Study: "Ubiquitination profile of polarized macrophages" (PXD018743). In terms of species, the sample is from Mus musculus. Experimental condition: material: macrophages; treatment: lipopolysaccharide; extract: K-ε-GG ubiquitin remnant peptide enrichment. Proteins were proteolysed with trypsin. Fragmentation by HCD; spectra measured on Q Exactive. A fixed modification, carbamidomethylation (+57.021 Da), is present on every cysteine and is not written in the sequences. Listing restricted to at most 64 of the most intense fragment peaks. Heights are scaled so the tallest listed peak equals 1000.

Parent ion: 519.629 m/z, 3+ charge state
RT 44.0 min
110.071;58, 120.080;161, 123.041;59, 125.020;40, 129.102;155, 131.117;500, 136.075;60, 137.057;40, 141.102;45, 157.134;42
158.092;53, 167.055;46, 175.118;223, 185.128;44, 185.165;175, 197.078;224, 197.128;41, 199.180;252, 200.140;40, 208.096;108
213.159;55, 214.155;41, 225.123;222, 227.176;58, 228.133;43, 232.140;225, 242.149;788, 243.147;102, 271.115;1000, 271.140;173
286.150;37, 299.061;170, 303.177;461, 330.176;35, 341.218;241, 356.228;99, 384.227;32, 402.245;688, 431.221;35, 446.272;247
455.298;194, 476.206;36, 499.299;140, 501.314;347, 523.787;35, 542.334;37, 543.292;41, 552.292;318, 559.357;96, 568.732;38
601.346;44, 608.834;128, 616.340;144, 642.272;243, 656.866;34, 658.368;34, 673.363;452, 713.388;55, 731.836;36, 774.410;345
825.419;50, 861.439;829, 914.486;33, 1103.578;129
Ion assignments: y9 = 861.439, b2 = 242.149, y4 = 402.245, y3 = 303.177, y7 = 673.363, y5 = 501.314, y8 = 774.410, y10 2+ = 552.292, b3 = 341.218, y2 = 232.140, y1 = 175.118, b2-NH3 = 225.123, int. VLK(gg) = 455.298, int. VL-CO = 185.165, y6 = 616.340, y10 = 1103.578, y11 2+ = 608.834, int. LK(gg) = 356.228, y13-H2O 2+ = 713.388, int. VL = 213.159, y1-NH3 = 158.092, int. QV = 228.133, a2 = 214.155, y10-H2O 2+ = 543.292, int. QV-CO = 200.140, y3-NH3 = 286.150, y9 2+ = 431.221, int. K(gg)S = 330.176, y12 2+ = 658.368
Top candidate: LQVLK(gg)STGDVVAGR
Certainty: secure
Modified residues: a diglycine remnant of ubiquitin on K5 | Elemental formula: C66H117N21O22 | Calculated monoisotopic mass: 1555.8682 Da | Matched intensity: 59% | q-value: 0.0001 | From protein: Dipeptidyl peptidase 3 (Dpp3, Q99KK7) | Protein positions: 625-638 | Precursor neutral mass: 1555.865 Da